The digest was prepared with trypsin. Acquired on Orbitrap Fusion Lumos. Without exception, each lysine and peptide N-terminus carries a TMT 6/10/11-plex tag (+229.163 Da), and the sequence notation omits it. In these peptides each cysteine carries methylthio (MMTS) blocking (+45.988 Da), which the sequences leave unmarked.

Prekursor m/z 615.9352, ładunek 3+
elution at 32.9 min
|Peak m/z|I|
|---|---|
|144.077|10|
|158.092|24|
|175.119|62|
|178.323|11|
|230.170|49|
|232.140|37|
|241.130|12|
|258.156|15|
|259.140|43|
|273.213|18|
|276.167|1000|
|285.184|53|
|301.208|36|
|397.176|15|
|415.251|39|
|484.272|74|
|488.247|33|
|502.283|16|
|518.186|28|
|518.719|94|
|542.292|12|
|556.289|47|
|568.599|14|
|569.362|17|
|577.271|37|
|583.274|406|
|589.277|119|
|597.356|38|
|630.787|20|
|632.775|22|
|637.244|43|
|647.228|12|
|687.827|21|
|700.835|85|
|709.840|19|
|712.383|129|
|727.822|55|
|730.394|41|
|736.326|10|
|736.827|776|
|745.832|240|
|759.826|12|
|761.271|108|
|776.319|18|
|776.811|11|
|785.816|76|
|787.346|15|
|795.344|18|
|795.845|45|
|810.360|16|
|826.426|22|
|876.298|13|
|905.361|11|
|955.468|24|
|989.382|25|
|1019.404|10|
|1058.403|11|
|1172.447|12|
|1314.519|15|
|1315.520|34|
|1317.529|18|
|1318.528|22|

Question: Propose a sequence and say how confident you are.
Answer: ANS[+79.9663]LDNERCPDTR
Chance of being right: 0.99

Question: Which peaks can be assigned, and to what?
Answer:
y1	175.119
y2	276.167
y4	488.247
y5	637.244
y6^2+	397.176
y8^2+	518.719
y10^2+	632.775
b1	301.208
b2	415.251
b5	810.360
b11^2+	785.816
y1-17	158.092
y2-18	258.156
y2-17	259.140
y6-17	776.319
y7-17	905.361
y8-17	1019.404
b3-98	484.272
b4-98	597.356
b5-98	712.383
b6-98	826.426
b7-98	955.468
b8-98^2+	556.289
b9-98^2+	630.787
b11-98^2+	736.827
b11-18^2+	776.811
b12-98^2+	787.346
a1	273.213
parent-98^3+	583.274
internal-RCPD	518.186
intact tag	230.170